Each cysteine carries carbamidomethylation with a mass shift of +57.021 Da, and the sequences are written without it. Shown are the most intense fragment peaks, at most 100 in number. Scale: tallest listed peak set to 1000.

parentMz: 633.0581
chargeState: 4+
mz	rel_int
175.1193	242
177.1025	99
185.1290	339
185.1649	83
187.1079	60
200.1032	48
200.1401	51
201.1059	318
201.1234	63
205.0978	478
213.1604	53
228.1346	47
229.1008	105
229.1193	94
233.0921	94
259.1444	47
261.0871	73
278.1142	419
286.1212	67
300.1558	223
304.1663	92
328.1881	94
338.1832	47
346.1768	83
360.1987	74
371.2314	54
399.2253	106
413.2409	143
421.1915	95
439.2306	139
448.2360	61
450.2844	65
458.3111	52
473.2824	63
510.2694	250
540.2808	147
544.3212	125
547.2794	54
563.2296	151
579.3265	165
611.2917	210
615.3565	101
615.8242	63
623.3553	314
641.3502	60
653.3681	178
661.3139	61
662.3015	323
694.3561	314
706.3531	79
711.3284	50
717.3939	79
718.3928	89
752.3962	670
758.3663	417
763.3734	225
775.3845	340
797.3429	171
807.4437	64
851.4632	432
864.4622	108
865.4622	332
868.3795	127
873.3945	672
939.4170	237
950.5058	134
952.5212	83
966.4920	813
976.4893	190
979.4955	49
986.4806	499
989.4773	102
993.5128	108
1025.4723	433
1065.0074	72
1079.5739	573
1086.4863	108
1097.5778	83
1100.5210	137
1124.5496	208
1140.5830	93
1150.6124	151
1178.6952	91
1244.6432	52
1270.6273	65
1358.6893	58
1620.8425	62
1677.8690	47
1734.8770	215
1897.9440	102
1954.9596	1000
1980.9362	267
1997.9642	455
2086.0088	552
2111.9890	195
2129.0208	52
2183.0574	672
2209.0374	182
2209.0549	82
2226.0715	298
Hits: no confident match

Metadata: organism=Enterobacter cloacae. Proteolysis: trypsin. These spectra were measured on Q Exactive Plus. Note that fragments of known charge are reported as if singly charged.